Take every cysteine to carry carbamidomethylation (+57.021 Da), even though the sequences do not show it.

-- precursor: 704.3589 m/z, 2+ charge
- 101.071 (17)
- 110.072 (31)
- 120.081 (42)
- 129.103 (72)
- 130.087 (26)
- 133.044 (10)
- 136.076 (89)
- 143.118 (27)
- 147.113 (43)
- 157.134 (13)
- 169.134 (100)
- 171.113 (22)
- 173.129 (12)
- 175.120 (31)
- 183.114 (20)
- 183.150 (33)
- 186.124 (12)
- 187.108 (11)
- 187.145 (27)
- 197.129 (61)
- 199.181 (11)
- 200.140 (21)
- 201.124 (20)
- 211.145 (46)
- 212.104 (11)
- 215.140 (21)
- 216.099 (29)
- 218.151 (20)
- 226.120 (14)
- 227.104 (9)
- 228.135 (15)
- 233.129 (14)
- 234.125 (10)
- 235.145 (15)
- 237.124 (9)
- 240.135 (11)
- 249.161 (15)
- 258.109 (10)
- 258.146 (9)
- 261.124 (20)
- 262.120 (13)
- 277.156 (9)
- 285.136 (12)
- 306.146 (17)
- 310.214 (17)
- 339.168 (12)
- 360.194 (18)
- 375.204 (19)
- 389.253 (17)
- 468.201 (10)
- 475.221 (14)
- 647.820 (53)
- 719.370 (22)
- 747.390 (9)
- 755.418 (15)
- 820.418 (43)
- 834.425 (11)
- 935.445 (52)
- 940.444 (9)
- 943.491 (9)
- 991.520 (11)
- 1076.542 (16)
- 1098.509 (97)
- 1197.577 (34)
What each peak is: 175.120 -> y1 | 389.253 -> y3 | 719.370 -> y6 | 820.418 -> y7 | 935.445 -> y8 | 1098.509 -> y9 | 1197.577 -> y10 | 647.820 -> y11(2+) | 211.145 -> b2 | 310.214 -> b3 | 183.150 -> a2 | 360.194 -> internal-PVY | 475.221 -> internal-PVYD | 101.071 -> imm Q | 136.076 -> imm Y
Interpretation: IPVYDTSQDTIR (prob. 99%)
Monoisotopic mass: 1406.7042 Da
Intensity explained: 37%
Backbone bonds with an ion: 8 of 11
Precursor neutral mass: 1406.703 Da

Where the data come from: Proteolytic enzyme: trypsin. Spectra were acquired by HCD fragmentation; the instrument was Orbitrap Fusion Lumos.